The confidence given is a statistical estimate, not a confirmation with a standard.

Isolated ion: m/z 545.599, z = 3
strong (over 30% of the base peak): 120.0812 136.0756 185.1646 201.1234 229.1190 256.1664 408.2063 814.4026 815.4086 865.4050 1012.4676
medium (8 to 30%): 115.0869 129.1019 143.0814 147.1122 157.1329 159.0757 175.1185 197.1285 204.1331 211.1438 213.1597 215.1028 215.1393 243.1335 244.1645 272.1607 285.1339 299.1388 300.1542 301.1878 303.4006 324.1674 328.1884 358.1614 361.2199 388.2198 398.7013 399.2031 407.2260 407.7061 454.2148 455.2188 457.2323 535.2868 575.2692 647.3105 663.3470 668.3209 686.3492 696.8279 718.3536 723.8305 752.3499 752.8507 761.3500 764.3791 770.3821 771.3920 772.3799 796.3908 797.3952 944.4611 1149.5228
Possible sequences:
1) [Carbamidomethyl]-IESVHFSDQFSGPK (40%)
Measured neutral mass: 1633.775 Da
Explained peaks:
| m/z | ion |
|---|---|
| 865.4050 | y8 |
| 1012.4676 | y9 |
| 120.0812 | imm F |
| 575.2692 | y10++ |
| 761.3500 | y7-NH3 |
| 129.1019 | y1-H2O |
| 723.8305 | y13-H2O++ |
| 668.3209 | y12++ |
| 1149.5228 | y10 |
| 147.1122 | y1 |
| 244.1645 | y2 |
| 272.1607 | a2 |
| 770.3821 | b6 |
| 301.1878 | y3 |
| 535.2868 | y5 |
| 663.3470 | y6 |
| 388.2198 | y4 |
| 324.1674 | internal-SVH |
| 300.1542 | b2 |

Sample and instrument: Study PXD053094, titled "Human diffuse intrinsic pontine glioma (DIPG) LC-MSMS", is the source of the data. Organism(s): Homo sapiens. Experimental condition: material: anti-Flag immunoprecipitate from whole-cell lysate; extract: Flag affinity pull-down, SDS-PAGE gel bands. The proteins had been digested by trypsin. Acquisition: HCD on Q Exactive HF.